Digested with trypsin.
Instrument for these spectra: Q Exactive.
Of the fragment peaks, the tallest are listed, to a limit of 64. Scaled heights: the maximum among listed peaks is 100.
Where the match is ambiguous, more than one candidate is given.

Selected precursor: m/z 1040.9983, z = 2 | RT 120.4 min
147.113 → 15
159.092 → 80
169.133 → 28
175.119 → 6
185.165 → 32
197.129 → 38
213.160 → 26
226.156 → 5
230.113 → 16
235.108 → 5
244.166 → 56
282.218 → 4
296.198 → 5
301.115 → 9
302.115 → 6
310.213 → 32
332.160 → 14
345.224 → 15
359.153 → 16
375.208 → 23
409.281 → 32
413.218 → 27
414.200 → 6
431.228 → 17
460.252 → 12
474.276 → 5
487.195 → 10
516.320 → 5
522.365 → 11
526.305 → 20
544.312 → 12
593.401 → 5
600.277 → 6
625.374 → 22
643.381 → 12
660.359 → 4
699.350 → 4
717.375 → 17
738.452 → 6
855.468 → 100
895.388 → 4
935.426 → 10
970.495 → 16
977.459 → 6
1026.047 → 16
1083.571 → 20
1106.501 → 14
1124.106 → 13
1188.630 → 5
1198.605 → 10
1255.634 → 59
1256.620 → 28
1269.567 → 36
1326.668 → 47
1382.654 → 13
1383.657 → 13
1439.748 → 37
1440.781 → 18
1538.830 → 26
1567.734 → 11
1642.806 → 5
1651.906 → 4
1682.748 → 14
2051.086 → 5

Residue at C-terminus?
Lysine (K)

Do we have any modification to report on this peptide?
None to report.

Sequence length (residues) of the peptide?
17 residues long.

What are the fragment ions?
mz,ion
147.113,y1
244.166,y2
375.208,y3
474.276,y4
660.359,y5
717.375,y6
977.459,y8
1106.501,y9
1269.567,y10
1382.654,y11
1567.734,y13
1682.748,y14
213.160,b2
699.350,b6
226.156,y2-H2O
185.165,a2
301.115,int DGQ
414.200,int DGQI
487.195,int WDGQ
159.092,imm. W
1383.657,y11 13C

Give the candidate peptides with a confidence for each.
IVWDGQIYEMEGWVMPK
Estimated confidence: very high
Looks chimeric with: SFPVIVLAGDIDPQAVDVAR (2+), giving y1 175.119, b2 235.108, b3 332.160, y3 345.224, b4 431.228, y4 460.252, b5 544.312, b6 643.381, y8 855.468, y9 970.495, y11 1198.605, y12 1255.634, y13 1326.668, y14 1439.748, y15 1538.830, y16 1651.906